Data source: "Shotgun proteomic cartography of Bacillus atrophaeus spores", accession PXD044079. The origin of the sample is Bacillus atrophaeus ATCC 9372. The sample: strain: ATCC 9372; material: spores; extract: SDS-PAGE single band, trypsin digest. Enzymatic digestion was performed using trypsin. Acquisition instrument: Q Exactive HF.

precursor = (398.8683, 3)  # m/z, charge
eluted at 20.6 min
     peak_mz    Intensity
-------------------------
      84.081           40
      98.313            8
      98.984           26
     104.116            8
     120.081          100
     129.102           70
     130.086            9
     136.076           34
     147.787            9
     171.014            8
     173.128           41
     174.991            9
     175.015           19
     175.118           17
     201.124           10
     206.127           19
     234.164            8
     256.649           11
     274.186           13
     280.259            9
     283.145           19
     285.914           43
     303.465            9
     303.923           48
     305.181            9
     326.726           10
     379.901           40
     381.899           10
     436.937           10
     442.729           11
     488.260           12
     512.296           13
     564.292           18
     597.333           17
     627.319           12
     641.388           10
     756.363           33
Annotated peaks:
120.08,imm(F)
84.08,imm(K-NH3)
136.08,imm(Y)
756.36,y6
283.15,a2
206.13,y3^2
175.12,y1
512.30,y4
274.19,y2
627.32,y5
442.73,y7^2
256.65,y4^2
Likeliest peptide: FYKEDTHVR
Confidence in the match: 99%
Monoisotopic mass: 1193.5829 Da; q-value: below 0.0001; Order not shown by the fragments: F1-Y2